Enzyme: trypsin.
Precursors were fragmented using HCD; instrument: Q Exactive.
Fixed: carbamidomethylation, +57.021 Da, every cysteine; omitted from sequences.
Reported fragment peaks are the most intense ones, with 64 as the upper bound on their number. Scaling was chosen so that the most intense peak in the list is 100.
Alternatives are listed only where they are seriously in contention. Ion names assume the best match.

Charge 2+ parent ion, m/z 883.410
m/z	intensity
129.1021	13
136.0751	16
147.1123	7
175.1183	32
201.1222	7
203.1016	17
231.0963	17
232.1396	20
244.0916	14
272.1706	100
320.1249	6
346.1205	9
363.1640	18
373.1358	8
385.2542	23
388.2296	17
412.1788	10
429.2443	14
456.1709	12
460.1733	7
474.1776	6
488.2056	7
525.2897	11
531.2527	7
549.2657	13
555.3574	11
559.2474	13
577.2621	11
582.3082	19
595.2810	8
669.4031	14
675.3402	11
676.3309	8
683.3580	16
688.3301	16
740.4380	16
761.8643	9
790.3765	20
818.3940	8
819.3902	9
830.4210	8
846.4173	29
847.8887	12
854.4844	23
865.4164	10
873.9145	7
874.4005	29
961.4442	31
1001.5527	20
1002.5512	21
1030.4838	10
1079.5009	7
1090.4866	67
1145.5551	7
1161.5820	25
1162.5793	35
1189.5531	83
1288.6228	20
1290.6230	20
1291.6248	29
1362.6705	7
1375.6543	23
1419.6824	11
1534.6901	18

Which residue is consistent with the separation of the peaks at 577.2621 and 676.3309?
Observed difference: 99.0688. Matching residue: valine (V). Residue mass: 99.0684.

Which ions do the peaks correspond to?
175.12 [y1], 232.14 [y2], 388.23 [y4], 525.29 [y5], 582.31 [y6], 683.36 [y7], 846.42 [y8], 961.44 [y9], 1090.49 [y10], 1189.55 [y11], 595.28 [y11^2+], 1288.62 [y12], 1375.65 [y13], 688.33 [y13^2+], 761.86 [y14^2+], 790.38 [y15^2+], 847.89 [y16^2+], 244.09 [b3], 577.26 [b6], 676.33 [b7], 559.25 [b6-H2O], 549.27 [a6], 874.40 [precursor-H2O^2+], 320.12 [int(N[+0.9840]GF)], 136.08 [Y immonium]

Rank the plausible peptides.
AN[+0.9840]GFSVVEDYTGHGVGR 99%

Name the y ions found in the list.
y1, y2, y4, y5, y6, y7, y8, y9, y10, y11, y12, y13, y14, y15 and y16.

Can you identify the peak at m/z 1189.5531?
Assignment for m/z 1189.5531: y11, i.e. the last 11 residues (VEDYTGHGVGR), charge 1+.

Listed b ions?
b3, b6 and b7.

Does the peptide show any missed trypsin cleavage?
Zero missed sites.